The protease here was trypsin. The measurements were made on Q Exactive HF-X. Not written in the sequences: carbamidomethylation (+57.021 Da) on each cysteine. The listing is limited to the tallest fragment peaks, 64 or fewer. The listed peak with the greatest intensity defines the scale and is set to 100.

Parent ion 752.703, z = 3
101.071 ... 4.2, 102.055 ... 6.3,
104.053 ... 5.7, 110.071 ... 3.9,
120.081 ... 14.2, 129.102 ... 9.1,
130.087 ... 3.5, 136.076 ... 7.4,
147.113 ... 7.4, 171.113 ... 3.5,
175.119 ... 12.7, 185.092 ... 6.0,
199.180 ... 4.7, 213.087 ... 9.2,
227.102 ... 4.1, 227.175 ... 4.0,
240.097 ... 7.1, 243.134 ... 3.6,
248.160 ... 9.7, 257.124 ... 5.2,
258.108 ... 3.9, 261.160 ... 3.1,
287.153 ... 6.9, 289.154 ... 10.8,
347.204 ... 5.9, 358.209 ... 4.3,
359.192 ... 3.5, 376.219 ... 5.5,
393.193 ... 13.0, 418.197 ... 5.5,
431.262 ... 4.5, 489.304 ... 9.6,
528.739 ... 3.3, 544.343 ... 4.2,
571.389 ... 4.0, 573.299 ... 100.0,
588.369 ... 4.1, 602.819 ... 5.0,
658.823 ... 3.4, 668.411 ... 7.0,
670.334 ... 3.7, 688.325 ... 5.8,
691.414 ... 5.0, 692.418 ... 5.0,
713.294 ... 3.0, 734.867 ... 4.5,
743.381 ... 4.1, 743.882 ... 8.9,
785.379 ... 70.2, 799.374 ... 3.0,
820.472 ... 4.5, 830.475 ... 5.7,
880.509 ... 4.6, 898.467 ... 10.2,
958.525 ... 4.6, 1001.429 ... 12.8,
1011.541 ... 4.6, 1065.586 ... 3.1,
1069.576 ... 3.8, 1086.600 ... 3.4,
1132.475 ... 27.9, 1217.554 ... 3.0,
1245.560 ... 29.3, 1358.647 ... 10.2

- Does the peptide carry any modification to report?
  No, none.

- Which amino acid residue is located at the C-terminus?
  R, arginine.

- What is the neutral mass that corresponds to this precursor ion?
  2255.087 Da, calculated as (m/z − 1.00728) × 3.

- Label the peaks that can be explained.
  175.12	y(1)
347.20	y(3)
573.30	y(5)
287.15	y(5)^2+
688.33	y(6)
785.38	y(7)
393.19	y(7)^2+
898.47	y(8)
1011.54	y(9)
670.33	b(6)
799.37	b(7)
1001.43	b(9)
1132.48	b(10)
1245.56	b(11)
1358.65	b(12)
185.09	int. PD-CO
199.18	int. LL-CO
213.09	int. PD
227.10	int. PE
227.18	int. LL
101.07	Imm-Q
102.06	Imm-E
104.05	Imm-M
110.07	Imm-H
120.08	Imm-F

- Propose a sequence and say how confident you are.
  GFQSIHESDMLLLPDPETAR
Confidence: 0.99